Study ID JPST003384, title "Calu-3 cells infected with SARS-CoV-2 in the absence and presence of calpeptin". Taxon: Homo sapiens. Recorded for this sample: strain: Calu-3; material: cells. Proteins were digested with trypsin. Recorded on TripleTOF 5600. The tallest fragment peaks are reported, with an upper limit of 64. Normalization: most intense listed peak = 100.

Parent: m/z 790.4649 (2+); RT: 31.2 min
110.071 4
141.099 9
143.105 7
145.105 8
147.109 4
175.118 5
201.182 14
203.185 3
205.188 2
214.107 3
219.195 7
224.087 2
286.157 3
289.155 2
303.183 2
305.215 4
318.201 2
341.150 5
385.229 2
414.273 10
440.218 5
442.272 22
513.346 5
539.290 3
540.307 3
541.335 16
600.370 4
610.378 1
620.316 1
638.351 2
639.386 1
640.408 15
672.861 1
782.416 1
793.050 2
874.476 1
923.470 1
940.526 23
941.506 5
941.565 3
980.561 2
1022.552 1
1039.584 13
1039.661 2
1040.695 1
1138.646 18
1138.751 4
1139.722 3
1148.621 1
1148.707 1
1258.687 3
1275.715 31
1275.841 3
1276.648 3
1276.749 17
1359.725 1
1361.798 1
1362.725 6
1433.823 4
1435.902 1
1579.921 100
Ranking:
1) [iTRAQ8plex]-HVVPNEVVVQR | very strong
Modified residues: an iTRAQ 8-plex tag on the N-terminus
Chemical formula: C63[13C]7H118N21[15N]O19
Theoretical neutral mass: 1578.9149 Da
Mass error: +0.2 ppm
Bonds covered: 7 of 10
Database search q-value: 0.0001
Observed mass: 1578.915 Da
Identified fragments: [(1579.92, "precursor"), (940.53, "y8"), (442.27, "b1"), (1138.65, "y10"), (541.34, "b2"), (640.41, "b3"), (1039.58, "y9"), (414.27, "a1"), (175.12, "y1"), (513.35, "a2"), (110.07, "H immonium"), (305.22, "intact tag"), (540.31, "b7^2"), (980.56, "b6"), (303.18, "y2"), (638.35, "internal-PNEVVV"), (639.39, "b9^2"), (1022.55, "y9-NH3")]